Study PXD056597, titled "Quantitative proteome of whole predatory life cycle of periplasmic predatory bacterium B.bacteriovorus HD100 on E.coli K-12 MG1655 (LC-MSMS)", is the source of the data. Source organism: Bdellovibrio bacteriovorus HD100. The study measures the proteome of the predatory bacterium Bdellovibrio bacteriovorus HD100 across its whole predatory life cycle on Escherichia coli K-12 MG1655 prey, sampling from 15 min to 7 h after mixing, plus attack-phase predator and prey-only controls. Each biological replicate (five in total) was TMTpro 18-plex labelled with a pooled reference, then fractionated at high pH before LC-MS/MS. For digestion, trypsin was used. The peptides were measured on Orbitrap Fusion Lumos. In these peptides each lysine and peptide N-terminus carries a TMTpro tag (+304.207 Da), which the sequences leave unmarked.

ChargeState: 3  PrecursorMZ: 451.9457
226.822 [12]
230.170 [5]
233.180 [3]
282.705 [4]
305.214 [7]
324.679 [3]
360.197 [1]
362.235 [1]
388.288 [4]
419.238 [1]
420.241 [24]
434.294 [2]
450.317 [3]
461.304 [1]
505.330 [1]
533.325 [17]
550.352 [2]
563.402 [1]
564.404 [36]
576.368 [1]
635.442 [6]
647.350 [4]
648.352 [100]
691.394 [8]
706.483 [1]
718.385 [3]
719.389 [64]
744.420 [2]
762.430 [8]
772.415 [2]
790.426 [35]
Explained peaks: 564.404 y(2) | 282.705 y(2)++ | 635.442 y(3) | 706.483 y(4) | 420.241 b(1) | 533.325 b(2) | 648.352 b(3) | 719.389 b(4) | 790.426 b(5) | 434.294 y(1)-NH3 | 772.415 b(5)-H2O | 505.330 a(2) | 691.394 a(4) | 762.430 a(5) | 305.214 intact tag
Interpretation: DLDAALK (confidence 0.65); DLDAAIK (confidence 0.30)
Neutral mass: 1352.815 Da